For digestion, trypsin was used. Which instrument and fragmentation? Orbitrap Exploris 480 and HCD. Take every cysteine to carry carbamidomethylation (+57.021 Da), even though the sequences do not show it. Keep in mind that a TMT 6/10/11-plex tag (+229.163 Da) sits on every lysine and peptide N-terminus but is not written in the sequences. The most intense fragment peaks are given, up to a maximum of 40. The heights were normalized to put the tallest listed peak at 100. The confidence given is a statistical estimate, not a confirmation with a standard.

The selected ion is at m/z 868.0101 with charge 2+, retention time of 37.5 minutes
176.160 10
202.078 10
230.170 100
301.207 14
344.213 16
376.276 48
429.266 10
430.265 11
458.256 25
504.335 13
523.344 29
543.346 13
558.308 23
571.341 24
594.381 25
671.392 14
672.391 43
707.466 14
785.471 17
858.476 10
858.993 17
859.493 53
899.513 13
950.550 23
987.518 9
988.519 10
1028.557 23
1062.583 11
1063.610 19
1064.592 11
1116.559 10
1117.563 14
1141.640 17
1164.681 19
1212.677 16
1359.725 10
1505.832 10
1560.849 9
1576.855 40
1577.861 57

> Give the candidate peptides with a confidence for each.
NNLTINELAFK
Confidence in the match: 99%
Runners-up: none

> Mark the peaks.
230.170 is cleaved tag, 344.213 is b1, 376.276 is y1, 430.265 is a2, 458.256 is b2, 523.344 is y2, 543.346 is a3, 571.341 is b3, 594.381 is y3, 672.391 is b4, 707.466 is y4, 785.471 is b5, 859.493 is precursor-NH3++, 899.513 is b6, 950.550 is y6, 1028.557 is b7, 1141.640 is b8, 1164.681 is y8, 1212.677 is b9

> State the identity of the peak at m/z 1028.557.
You are looking at b7 at m/z 1028.557, which corresponds to the first 7 residues (NNLTINE), charge 1+.

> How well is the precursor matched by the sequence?
Taking 868.0114 as the calculated m/z, the error equals -1.5 ppm.

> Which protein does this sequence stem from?
XRE family transcriptional regulator (EU348_19480, A0A411DS86, Chryseobacterium indologenes), residues 19 to 29.

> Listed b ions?
b1, b2, b3, b4, b5, b6, b7, b8 and b9.